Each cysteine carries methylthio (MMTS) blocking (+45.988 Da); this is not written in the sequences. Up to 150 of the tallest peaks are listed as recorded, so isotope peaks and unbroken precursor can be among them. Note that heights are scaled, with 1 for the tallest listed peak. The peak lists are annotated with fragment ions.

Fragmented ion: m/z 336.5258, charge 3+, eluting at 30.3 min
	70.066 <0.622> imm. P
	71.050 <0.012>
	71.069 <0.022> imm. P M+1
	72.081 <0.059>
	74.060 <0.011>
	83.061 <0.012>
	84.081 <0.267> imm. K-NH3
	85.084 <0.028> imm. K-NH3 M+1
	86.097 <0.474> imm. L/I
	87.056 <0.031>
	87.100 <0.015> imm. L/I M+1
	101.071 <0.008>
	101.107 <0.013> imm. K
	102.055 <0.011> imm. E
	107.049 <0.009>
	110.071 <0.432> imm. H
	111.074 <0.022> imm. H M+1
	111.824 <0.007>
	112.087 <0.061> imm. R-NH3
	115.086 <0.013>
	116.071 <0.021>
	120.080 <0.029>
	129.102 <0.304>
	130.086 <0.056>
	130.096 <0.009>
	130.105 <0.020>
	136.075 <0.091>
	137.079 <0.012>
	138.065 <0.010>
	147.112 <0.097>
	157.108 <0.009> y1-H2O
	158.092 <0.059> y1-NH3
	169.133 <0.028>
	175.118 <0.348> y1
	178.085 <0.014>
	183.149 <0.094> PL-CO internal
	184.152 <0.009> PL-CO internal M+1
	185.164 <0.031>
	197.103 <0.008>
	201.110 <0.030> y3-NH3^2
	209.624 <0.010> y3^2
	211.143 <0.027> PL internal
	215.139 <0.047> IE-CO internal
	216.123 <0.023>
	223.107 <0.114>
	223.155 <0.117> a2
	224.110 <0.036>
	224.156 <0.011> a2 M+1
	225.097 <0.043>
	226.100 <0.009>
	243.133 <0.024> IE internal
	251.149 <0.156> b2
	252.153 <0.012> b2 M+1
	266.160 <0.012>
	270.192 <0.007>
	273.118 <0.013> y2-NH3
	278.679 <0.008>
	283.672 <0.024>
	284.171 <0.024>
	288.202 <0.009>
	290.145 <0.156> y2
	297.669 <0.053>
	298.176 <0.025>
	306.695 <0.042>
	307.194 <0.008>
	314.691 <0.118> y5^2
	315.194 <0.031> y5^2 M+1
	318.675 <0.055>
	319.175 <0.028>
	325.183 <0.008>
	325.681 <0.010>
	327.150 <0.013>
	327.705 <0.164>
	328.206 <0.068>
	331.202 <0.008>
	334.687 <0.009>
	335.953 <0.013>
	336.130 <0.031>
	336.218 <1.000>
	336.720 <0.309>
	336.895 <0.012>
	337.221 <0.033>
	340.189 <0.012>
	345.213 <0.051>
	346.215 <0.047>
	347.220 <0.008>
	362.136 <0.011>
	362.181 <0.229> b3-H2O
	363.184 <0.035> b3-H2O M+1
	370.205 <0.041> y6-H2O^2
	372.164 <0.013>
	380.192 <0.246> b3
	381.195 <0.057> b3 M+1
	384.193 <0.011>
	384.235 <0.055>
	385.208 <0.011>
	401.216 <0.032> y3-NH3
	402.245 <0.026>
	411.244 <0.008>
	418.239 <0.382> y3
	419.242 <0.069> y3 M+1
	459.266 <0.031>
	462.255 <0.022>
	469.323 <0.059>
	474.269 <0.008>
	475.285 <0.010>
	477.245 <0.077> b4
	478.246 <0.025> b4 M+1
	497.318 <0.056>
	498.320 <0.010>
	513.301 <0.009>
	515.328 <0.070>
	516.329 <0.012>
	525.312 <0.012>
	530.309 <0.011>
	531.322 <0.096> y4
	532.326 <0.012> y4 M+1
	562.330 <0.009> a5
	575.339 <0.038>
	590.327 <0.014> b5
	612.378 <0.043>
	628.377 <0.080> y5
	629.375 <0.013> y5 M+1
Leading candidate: HIEPLKDR [0.99]
Error: -0.4 ppm; Intensity explained: 55%; Cleavages seen: 6 of 7; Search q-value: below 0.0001; Protein: Hsp70 nucleotide exchange factor FES1 (FES1, P38260); Protein's organism: Saccharomyces cerevisiae

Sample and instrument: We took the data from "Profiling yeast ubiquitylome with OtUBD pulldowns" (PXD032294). Species sampled: Saccharomyces cerevisiae. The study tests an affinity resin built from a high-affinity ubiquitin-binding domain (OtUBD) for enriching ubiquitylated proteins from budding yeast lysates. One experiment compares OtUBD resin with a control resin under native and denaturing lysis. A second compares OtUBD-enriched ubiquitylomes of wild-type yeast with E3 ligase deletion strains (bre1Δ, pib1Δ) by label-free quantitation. Recorded for this sample: material: whole cell lysate, affinity pulldown eluate; medium: YPD; time: mid-exponential phase. Digestion was done with trypsin. MS instrument: Q Exactive.